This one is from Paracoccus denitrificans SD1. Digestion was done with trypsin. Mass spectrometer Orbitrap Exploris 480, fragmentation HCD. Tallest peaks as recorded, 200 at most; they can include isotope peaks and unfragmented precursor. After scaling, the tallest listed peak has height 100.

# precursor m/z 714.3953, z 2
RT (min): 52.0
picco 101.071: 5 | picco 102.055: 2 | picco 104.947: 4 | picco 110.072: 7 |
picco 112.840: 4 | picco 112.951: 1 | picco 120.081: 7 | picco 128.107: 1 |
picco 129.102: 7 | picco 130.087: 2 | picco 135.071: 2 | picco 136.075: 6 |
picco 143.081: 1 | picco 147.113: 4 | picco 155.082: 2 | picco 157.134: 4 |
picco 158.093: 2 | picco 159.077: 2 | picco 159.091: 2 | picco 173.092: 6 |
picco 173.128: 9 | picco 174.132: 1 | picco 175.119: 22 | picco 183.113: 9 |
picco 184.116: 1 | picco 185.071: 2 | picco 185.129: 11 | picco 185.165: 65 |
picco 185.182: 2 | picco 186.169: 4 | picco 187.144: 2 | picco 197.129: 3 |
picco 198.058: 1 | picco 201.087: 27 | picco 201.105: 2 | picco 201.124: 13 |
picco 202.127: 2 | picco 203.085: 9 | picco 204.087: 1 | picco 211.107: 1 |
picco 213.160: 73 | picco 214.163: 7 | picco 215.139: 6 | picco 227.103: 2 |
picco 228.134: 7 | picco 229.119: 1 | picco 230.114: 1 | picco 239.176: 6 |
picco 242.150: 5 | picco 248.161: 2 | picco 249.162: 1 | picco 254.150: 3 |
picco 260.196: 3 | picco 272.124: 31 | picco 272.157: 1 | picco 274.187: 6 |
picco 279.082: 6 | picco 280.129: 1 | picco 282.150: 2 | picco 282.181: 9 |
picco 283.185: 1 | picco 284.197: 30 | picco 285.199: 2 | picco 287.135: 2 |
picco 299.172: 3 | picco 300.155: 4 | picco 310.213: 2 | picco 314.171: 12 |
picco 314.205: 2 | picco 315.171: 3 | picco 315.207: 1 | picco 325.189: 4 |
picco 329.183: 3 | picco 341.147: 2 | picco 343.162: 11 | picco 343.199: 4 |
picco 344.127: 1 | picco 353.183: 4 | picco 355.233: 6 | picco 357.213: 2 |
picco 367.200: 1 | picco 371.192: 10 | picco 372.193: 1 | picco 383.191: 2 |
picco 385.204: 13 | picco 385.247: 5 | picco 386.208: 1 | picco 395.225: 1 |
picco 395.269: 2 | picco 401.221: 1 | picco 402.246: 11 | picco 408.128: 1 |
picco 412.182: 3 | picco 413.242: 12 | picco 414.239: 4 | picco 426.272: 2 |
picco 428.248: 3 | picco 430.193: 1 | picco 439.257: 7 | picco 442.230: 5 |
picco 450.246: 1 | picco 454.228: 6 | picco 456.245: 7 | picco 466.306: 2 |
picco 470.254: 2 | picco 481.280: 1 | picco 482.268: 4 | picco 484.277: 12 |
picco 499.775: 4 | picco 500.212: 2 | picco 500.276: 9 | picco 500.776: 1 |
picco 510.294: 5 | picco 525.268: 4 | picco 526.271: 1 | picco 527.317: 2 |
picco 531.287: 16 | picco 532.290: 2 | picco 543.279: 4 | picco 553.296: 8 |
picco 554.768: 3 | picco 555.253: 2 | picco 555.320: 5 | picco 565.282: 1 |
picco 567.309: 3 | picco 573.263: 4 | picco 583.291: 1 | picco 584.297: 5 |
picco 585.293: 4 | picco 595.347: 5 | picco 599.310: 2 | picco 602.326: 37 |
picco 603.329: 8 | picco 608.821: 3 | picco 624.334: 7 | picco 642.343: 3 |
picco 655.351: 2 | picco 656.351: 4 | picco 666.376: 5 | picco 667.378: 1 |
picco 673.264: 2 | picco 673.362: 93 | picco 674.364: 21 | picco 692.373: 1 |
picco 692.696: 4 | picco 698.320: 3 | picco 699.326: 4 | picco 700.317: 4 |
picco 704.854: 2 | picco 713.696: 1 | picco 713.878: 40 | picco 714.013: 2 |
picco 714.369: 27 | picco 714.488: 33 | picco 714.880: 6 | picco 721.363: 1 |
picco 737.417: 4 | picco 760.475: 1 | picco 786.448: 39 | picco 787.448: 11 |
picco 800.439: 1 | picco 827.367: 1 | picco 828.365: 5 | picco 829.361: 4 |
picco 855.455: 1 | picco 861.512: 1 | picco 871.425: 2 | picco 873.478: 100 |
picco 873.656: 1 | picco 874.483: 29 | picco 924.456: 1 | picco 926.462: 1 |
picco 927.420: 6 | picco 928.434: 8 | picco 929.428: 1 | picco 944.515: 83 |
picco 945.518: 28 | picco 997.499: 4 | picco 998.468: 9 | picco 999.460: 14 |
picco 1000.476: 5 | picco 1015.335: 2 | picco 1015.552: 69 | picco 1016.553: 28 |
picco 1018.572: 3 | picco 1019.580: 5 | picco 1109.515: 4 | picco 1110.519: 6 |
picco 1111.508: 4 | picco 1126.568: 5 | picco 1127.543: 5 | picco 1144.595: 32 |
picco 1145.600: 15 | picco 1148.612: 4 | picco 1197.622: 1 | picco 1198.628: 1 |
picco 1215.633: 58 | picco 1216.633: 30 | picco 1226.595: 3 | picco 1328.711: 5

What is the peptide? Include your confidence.
VLAEAASIAAEQVR, probability 99%

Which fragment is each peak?
immonium Q = 101.071; immonium E = 102.055; AA internal = 143.081; LA-CO internal = 157.134; y1-NH3 = 158.093; AS internal = 159.077; AE-CO internal = 173.092; y1 = 175.119; LA internal = 185.129; a2 = 185.165; a2 iso1 = 186.169; AE internal = 201.087; b2 = 213.160; b2 iso1 = 214.163; QV internal = 228.134; AAS internal = 230.114; AEA internal = 272.124; y2 = 274.187; b3 = 284.197; b3 iso1 = 285.199; LAE internal = 314.171; AEAA internal = 343.162; AASI internal = 343.199; a4 = 385.247; b4-H2O = 395.225; y3 = 402.246; b4 = 413.242; b5 = 484.277; y4 = 531.287; y4 iso1 = 532.290; y12-H2O^2+ = 599.310; y5 = 602.326; y5 iso1 = 603.329; b7-H2O = 624.334; b7 = 642.343; y6-H2O = 655.351; y13-NH3^2+ = 656.351; y6 = 673.362; y6 iso1 = 674.364; b8-H2O = 737.417; y7 = 786.448; y7 iso1 = 787.448; y8 = 873.478; y8 iso1 = 874.483; y9 = 944.515; y9 iso1 = 945.518; y10 = 1015.552; y10 iso1 = 1016.553; y11 = 1144.595; y11 iso1 = 1145.600; y12-H2O = 1197.622; y12-H2O iso1 = 1198.628; y12 = 1215.633; y12 iso1 = 1216.633; y13 = 1328.711
Apparently also in the isolation window: VTVQAVEDGFMTK (2+), giving y1 = 147.113; b2 = 201.124; y2 = 248.161; b4 = 428.248; y4 = 526.271; y5 = 583.291; y6 = 698.320